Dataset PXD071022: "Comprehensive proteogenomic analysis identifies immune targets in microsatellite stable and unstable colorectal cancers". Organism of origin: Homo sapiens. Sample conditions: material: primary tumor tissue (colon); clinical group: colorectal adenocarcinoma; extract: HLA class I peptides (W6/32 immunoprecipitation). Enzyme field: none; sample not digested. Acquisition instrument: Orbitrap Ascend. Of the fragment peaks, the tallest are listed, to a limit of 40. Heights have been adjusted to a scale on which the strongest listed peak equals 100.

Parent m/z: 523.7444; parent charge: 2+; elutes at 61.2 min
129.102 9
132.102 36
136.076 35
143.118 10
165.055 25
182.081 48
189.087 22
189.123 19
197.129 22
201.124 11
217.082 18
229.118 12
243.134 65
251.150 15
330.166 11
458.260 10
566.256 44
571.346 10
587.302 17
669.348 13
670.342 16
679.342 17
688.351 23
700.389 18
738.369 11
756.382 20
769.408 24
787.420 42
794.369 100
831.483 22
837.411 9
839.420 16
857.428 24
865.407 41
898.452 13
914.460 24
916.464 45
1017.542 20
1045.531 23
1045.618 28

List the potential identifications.
  HLDAELDAY	firm

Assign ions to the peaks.
182.081 -> y1, 251.150 -> b2, 566.256 -> b5, 679.342 -> b6, 794.369 -> b7, 865.407 -> b8, 837.411 -> a8, 136.076 -> Imm-Y